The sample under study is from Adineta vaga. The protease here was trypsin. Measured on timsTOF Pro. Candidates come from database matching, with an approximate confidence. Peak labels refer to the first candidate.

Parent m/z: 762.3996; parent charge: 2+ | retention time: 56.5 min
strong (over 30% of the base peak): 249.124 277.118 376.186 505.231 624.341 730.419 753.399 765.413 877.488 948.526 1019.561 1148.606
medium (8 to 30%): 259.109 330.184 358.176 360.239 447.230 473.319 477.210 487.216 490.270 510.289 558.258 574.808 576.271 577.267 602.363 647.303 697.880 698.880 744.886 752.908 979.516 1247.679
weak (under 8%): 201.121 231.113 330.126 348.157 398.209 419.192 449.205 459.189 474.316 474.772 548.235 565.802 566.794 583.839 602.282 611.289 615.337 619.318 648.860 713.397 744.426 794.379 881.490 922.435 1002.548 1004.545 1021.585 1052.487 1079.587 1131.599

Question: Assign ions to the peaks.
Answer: 360.24 is y3 +GKR, 473.32 is y4 +I, 602.36 is y5 +E, 730.42 is y6 +Q, 877.49 is y7 +F, 948.53 is y8 +A, 474.77 is y8 2+, 1019.56 is y9 +A, 510.29 is y9 2+, 1148.61 is y10 +E, 574.81 is y10 2+, 1247.68 is y11 +V, 624.34 is y11 2+, 697.88 is y12 2+ +F, 277.12 is b2 +EF, 376.19 is b3 +V, 505.23 is b4 +E, 576.27 is b5 +A, 647.30 is b6 +A, 794.38 is b7 +F, 922.44 is b8 +Q, 713.40 is y6-NH3, 1002.55 is y9-NH3, 1131.60 is y10-NH3, 565.80 is y10-H2O 2+, 615.34 is y11-H2O 2+, 259.11 is b2-H2O, 358.18 is b3-H2O, 487.22 is b4-H2O, 558.26 is b5-H2O, 249.12 is a2, 753.40 is parent-H2O 2+, 419.19 is int(EAAF)

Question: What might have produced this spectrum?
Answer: EFVEAAFQEIGKR
Certainty: 0.99
Alternative assignments: none

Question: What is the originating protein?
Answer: GDP-mannose 4,6-dehydratase (EDS130_LOCUS10128, A0A814A2R2, Adineta ricciae), residues 276 to 288; number of other genes with the same peptide: 7.

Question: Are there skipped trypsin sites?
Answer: Cleavage was missed after K12, for a total of 1.